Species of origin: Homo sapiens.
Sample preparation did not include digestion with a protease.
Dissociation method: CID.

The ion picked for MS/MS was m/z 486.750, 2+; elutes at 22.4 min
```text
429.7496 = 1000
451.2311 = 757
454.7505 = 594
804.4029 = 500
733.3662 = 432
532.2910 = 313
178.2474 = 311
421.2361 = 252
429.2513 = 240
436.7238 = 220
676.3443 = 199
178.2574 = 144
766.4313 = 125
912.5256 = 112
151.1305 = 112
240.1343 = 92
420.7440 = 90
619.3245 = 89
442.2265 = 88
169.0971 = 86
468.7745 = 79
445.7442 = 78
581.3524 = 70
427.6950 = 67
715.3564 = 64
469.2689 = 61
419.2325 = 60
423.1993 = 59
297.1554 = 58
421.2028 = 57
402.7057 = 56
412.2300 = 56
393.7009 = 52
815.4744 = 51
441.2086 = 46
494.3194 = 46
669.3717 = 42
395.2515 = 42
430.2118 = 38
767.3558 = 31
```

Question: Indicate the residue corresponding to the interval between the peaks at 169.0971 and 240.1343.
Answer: They sit 71.0372 apart, and that matches alanine (A) (residue mass 71.0371).

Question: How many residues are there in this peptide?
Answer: Length: 10 residues.

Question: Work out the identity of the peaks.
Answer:
  169.10 b2
  240.13 b3
  297.16 b4
  393.70 y8-H2O^2
  402.71 y8^2
  419.23 y9-CH4SO^2
  421.20 b9^2
  423.20 b6-H2O
  441.21 b6
  442.23 y9-H2O^2
  451.23 y9^2
  454.75 precursor-CH4SO^2
  532.29 y4
  619.32 y5
  669.37 y7-CH4SO
  676.34 y6
  715.36 y7-H2O
  733.37 y7
  804.40 y8

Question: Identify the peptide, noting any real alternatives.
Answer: APAGGSPRM(+15.99)L (confidence 0.99)

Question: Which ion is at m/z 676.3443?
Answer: m/z 676.3443 is y6: the last 6 residues (GSPRML), charge 1+.

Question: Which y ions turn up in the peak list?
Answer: y4, y5, y6, y7, y8 and y9.

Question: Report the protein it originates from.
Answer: RING finger protein 44 (RNF44, Q7L0R7), residues 74 to 83.